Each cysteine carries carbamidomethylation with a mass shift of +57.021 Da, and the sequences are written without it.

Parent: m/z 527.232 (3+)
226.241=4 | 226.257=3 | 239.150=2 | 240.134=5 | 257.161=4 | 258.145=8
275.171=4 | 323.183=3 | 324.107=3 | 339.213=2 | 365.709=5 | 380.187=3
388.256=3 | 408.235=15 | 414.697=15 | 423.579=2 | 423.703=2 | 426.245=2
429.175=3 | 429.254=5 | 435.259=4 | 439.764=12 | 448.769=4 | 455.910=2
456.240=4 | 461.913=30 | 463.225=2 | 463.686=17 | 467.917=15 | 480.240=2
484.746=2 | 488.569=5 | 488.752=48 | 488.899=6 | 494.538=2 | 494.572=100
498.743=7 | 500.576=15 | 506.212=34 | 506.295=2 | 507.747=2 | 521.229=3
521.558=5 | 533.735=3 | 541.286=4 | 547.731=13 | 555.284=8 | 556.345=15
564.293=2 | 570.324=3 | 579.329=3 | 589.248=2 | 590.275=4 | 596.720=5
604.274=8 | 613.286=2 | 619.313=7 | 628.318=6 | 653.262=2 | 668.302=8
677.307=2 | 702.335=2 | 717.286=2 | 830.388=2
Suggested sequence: RS(ph)LS(ph)PRS(ph)PALQK - confident, 99%
Theoretical neutral mass: 1578.6722 Da; Share of listed intensity explained: 59%; Bonds covered: 7 of 11; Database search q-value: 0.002; Residues the ladder does not order: R1-S2, L3-S4, P5-R6, P8-A9
Interpreted peaks:
226.241=4 "n/a" | 226.257=3 "n/a" | 239.150=2 "n/a" | 240.134=5 "n/a" | 257.161=4 "y(2)-H2O" | 258.145=8 "y(2)-NH3"
275.171=4 "y(2)" | 323.183=3 "n/a" | 324.107=3 "b(2)" | 339.213=2 "b(3)-H3PO4" | 365.709=5 "n/a" | 380.187=3 "b(6)-H3PO4²⁺"
388.256=3 "y(3)" | 408.235=15 "n/a" | 414.697=15 "n/a" | 423.579=2 "n/a" | 423.703=2 "n/a" | 426.245=2 "n/a"
429.175=3 "b(6)²⁺" | 429.254=5 "n/a" | 435.259=4 "n/a" | 439.764=12 "y(8)-H3PO4²⁺" | 448.769=4 "n/a" | 455.910=2 "n/a"
456.240=4 "n/a" | 461.913=30 "n/a" | 463.225=2 "n/a" | 463.686=17 "b(7)-H3PO4²⁺" | 467.917=15 "n/a" | 480.240=2 "y(8)-NH3²⁺"
484.746=2 "n/a" | 488.569=5 "n/a" | 488.752=48 "y(8)²⁺" | 488.899=6 "n/a" | 494.538=2 "n/a" | 494.572=100 "precursor-H3PO4³⁺"
498.743=7 "n/a" | 500.576=15 "n/a" | 506.212=34 "b(4)-H3PO4" | 506.295=2 "n/a" | 507.747=2 "n/a" | 521.229=3 "precursor-H2O³⁺"
521.558=5 "precursor-NH3³⁺" | 533.735=3 "n/a" | 541.286=4 "n/a" | 547.731=13 "b(9)-H3PO4²⁺" | 555.284=8 "n/a" | 556.345=15 "y(5)"
564.293=2 "n/a" | 570.324=3 "n/a" | 579.329=3 "n/a" | 589.248=2 "int. PRS(ph)PA" | 590.275=4 "n/a" | 596.720=5 "b(9)²⁺"
604.274=8 "b(10)-H3PO4²⁺" | 613.286=2 "n/a" | 619.313=7 "n/a" | 628.318=6 "n/a" | 653.262=2 "b(10)²⁺" | 668.302=8 "b(11)-H3PO4²⁺"
677.307=2 "n/a" | 702.335=2 "int. PRS(ph)PAL" | 717.286=2 "b(11)²⁺" | 830.388=2 "n/a"

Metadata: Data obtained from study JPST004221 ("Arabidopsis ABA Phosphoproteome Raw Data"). Sampled organism(s): Arabidopsis thaliana. Experimental condition: strain: Col-0; genotype: wild type; material: root; treatment: abscisic acid (ABA); dose: 50 µM; time: 0 min; extract: phosphopeptide enrichment (HAMMOC). Peptides were produced with trypsin as the protease. Spectra were acquired by HCD fragmentation; the instrument was Q Exactive.